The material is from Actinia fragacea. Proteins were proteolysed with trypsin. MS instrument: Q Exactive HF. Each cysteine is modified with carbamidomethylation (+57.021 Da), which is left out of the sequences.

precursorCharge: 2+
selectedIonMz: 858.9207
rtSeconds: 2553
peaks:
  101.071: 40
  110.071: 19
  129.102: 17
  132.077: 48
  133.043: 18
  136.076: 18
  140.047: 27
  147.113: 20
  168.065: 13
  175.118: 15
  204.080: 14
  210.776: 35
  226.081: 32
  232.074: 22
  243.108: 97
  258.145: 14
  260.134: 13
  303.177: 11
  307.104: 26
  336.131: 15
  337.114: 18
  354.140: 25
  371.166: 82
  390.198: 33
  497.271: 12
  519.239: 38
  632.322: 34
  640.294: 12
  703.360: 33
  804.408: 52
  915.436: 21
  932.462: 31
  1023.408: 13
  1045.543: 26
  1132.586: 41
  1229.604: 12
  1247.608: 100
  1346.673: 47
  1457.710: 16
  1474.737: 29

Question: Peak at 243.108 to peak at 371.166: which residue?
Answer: The spacing of 128.058 matches glutamine (Q), whose residue mass is 128.059.

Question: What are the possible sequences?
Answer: NQQVDSLQTAIENEK
Match confidence: confident
Close rivals: none

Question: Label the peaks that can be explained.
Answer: 1247.608 [y11+], 243.108 [b2+], 371.166 [b3+], 804.408 [y7+], 1346.673 [y12+], 1132.586 [y10+], 101.071 [Q immonium], 519.239 [y4+], 632.322 [y5+], 390.198 [y3+], 703.360 [y6+], 226.081 [b2-NH3+], 932.462 [y8+], 1474.737 [y13+], 1045.543 [y9+], 354.140 [b3-NH3+], 915.436 [y8-NH3+], 147.113 [y1+], 129.102 [y1-H2O+], 1457.710 [y13-NH3+], 258.145 [y2-H2O+], 1229.604 [y11-H2O+]